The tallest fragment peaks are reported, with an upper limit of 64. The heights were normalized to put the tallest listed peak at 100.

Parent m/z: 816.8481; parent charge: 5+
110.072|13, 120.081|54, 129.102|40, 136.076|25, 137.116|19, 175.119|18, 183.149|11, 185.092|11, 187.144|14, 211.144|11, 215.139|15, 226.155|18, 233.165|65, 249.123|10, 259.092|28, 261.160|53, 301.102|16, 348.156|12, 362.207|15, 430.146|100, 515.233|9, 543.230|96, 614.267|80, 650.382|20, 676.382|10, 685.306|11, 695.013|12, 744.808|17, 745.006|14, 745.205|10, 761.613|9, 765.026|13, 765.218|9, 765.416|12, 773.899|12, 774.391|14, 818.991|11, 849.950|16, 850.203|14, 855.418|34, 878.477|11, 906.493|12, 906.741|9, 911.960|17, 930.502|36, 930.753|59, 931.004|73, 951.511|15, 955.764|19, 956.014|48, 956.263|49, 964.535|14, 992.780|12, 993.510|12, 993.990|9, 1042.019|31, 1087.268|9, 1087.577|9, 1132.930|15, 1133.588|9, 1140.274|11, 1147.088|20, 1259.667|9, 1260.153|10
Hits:
- IFTPLLHQIELEKPKPIPYIYGSRGPTEADELMKR, probability 90%
Theoretical neutral mass: 4079.1918 Da
Share of listed intensity explained: 25%
Protein match: Glucose-6-phosphate 1-dehydrogenase (G6PD, P11413)
Observed mass: 4079.204 Da
Stretches of unproven order: I1-F2, P4-K13, P14-K15, P16-I17, P18-Y19, Y21-D30, E31-K34
Fragment matches: 233.165 is a2; 120.081 is F immonium; 261.160 is b2; 855.418 is y15 2+; 1042.019 is y18 2+; 136.076 is Y immonium; 1147.088 is y20 2+; 175.119 is y1; 911.960 is y16 2+; 362.207 is b3; 110.072 is H immonium; 695.013 is y18 3+; 676.382 is y5; 1259.667 is y22 2+

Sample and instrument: Species: Homo sapiens. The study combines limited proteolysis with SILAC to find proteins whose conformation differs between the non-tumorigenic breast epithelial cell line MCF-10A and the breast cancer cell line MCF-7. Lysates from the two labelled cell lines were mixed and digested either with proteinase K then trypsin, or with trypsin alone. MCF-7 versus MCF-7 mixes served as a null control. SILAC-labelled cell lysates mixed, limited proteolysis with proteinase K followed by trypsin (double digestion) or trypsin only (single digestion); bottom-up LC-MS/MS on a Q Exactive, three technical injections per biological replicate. Recorded for this sample: strain: MCF-7; material: cell lysate; method: SILAC, Q Exactive; silac pair: MCF-7 vs MCF-7 control. Protease for the digest: trypsin. The data were collected using HCD fragmentation.